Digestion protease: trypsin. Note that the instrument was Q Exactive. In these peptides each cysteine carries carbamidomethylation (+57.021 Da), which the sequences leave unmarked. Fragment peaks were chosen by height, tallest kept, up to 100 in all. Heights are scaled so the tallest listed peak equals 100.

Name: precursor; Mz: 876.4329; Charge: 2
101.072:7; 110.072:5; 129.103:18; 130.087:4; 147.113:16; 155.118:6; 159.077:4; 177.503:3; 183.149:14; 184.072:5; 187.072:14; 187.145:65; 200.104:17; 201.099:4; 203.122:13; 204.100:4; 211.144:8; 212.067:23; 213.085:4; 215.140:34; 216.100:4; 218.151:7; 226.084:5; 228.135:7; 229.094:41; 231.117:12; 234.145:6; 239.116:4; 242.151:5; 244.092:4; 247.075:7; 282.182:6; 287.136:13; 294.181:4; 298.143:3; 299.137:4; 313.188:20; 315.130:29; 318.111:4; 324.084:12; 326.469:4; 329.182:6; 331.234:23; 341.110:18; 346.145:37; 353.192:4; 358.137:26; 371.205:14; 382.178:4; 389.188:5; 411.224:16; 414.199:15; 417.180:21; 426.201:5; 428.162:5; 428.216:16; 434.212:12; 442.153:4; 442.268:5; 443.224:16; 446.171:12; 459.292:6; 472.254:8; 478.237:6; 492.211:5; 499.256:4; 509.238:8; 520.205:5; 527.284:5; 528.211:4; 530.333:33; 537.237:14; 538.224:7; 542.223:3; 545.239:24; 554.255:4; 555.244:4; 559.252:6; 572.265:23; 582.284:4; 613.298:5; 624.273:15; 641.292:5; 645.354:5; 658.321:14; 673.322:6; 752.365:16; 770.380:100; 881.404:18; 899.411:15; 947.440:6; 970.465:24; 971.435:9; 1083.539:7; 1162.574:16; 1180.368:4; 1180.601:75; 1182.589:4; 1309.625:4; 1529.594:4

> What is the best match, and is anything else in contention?
TLNNEPLAEPSNTHSK
Reliability: 99%

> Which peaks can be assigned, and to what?
110.072 -> immonium H, 129.103 -> y1-H2O, 130.087 -> y1-NH3, 147.113 -> y1, 187.145 -> a2, 215.140 -> b2, 234.145 -> y2, 282.182 -> internal-PLA, 299.137 -> internal-PSN, 329.182 -> b3, 353.192 -> y3-H2O, 358.137 -> internal-NNE, 371.205 -> y3, 411.224 -> internal-EPLA, 426.201 -> b4-NH3, 443.224 -> b4, 472.254 -> y4, 554.255 -> b5-H2O, 555.244 -> b5-NH3, 572.265 -> b5, 582.284 -> y11-NH3++, 624.273 -> internal-PSNTHS, 673.322 -> y6, 752.365 -> y7-H2O, 770.380 -> y7, 881.404 -> y8-H2O, 899.411 -> y8, 970.465 -> y9, 1083.539 -> y10, 1162.574 -> y11-H2O, 1180.601 -> y11, 1309.625 -> y12